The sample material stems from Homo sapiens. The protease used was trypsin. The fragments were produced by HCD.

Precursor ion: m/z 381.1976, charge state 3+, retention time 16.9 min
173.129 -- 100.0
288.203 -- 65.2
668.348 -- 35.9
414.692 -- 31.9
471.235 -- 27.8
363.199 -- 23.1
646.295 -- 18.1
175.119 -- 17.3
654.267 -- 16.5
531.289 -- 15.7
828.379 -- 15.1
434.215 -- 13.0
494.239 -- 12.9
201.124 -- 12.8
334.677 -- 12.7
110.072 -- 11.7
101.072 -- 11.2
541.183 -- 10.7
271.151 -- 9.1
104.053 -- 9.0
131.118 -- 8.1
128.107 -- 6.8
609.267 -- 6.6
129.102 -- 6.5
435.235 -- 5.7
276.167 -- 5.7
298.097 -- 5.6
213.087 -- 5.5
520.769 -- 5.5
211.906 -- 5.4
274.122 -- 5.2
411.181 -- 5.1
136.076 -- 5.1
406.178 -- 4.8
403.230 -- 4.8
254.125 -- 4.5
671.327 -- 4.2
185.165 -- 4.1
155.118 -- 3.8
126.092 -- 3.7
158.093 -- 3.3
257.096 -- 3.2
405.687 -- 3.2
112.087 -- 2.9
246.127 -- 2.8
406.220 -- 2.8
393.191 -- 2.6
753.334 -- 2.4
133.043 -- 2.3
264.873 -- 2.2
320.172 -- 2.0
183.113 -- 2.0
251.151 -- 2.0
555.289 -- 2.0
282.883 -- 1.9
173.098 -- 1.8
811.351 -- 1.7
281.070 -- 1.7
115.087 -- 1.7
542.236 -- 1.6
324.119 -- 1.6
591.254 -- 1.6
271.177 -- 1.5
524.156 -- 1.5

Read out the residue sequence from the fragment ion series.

The precursor is at m/z 381.1976, its charge is 3+, and its neutral mass is 1140.571 Da.

y ions: C-terminus first, starting mass water plus a proton (19.018):
y1 175.119: +156.101 = R
y2 288.203: +113.084 = L/I
y3 403.230: +115.027 = D
y4 531.289: +128.059 = Q
y5 668.348: +137.059 = H
y6 828.379: +160.031 = C(+57.02)
The whole peptide (MH+) lies 313.20 above the last y ion, matching an unread stretch

These singly charged ions give only part of the sequence: <gap 313.20>C(+57.02)HQDLR. Leu and Ile weigh the same, so both are written L.

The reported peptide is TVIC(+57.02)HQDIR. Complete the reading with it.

313.20 = TVI (calculated 313.200)
Calculated mass 1140.571 Da; observed 1140.571 Da.

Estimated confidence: 0.99
Peak identities:
101.072	imm(Q)
110.072	imm(H)
112.087	imm(R-17)
133.043	imm(C(cam))
158.093	y1-17
173.129	a2
175.119	y1
183.113	b2-18
201.124	b2
246.127	int(IC(+57.02)-28)
271.177	y2-17
274.122	int(IC(+57.02))
288.203	y2
298.097	int(C(+57.02)H)
334.677	y5(2+)
403.230	y3
405.687	y6-18(2+)
406.178	y6-17(2+)
411.181	int(IC(+57.02)H)
414.692	y6(2+)
471.235	y7(2+)
494.239	int(HQDI)
520.769	y8(2+)
531.289	y4
541.183	int(C(+57.02)HQD)
668.348	y5
811.351	y6-17
828.379	y6